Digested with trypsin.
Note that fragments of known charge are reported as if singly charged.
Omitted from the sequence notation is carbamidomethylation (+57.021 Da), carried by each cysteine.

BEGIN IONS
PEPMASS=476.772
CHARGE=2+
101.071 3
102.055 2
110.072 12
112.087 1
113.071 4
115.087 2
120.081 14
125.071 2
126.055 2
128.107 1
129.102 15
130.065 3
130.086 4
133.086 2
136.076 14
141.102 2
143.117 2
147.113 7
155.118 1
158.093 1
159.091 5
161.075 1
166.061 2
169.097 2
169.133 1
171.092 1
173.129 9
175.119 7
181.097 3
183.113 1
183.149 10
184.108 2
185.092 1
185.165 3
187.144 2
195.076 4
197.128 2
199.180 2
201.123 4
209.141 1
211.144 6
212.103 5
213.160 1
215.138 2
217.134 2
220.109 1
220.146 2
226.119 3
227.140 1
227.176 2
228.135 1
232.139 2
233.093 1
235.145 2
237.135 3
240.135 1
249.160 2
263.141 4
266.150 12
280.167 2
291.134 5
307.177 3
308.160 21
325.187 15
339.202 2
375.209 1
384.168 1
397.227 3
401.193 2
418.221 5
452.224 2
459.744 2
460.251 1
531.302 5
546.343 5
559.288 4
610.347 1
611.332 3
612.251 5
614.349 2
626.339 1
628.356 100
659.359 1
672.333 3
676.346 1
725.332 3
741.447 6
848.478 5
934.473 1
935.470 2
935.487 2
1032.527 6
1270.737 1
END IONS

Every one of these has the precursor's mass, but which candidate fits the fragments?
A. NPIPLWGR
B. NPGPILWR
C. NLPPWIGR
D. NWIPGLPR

A, which is NPIPLWGR.

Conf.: secure
Fragment annotation:
- imm R-NH3, 112.087
- y1-NH3, 158.093
- imm W, 159.091
- y1, 175.119
- internal PI-CO, 183.149
- a2, 184.108
- b2-NH3, 195.076
- internal PI, 211.144
- b2, 212.103
- y2, 232.139
- y4 2+, 266.150
- b3-H2O, 307.177
- b3-NH3, 308.160
- b3, 325.187
- y3-NH3, 401.193
- y3, 418.221
- y4, 531.302
- y5-NH3, 611.332
- y5, 628.356
- y6, 741.447